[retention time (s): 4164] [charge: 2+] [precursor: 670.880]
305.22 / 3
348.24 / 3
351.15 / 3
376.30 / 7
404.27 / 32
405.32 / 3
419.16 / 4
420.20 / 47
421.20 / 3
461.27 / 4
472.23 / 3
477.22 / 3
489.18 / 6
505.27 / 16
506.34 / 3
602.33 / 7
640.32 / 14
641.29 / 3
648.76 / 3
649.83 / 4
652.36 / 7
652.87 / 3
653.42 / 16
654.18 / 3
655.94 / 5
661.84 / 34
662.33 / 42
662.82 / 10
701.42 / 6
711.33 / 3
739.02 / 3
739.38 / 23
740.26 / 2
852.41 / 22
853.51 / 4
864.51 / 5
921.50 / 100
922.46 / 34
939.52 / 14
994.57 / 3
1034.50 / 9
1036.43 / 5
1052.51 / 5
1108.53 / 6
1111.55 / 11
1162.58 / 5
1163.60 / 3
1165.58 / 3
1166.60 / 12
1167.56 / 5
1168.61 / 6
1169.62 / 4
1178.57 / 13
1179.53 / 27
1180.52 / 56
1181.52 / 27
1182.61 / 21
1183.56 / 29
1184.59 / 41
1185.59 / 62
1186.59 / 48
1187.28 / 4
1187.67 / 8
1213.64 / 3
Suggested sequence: (tmtpro)-DGYVLSLNR - 99%
Elemental formula: C53[13C]7H98N14[15N]2O18; Monoisotopic mass: 1339.7421 Da; Intensity explained: 41%; Observed mass: 1339.745 Da
Ion assignments: 489.18 = y4, 602.33 = y5, 701.42 = y6, 351.15 = y6++, 864.51 = y7, 921.50 = y8, 461.27 = y8++, 420.20 = b1, 477.22 = b2, 640.32 = b3, 739.38 = b4, 852.41 = b5, 939.52 = b6, 1052.51 = b7, 1166.60 = b8, 472.23 = y4-NH3, 1034.50 = b7-H2O, 662.33 = p-H2O++, 421.20 = b1 isotope, 641.29 = b3 isotope, 740.26 = b4 isotope, 853.51 = b5 isotope, 922.46 = y8 isotope, 1167.56 = b8 isotope

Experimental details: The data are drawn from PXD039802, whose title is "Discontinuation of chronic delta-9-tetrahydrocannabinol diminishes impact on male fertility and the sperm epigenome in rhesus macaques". organism=Macaca mulatta. Sample conditions: run type: fraction series; material: seminal fluid; mixed conditions: pre-THC, moderate THC, heavy THC and post-discontinuation samples plus pooled reference. Digestion: trypsin. MS/MS acquired on Orbitrap Fusion. The fragment scans are low resolution (about ±0.5 m/z).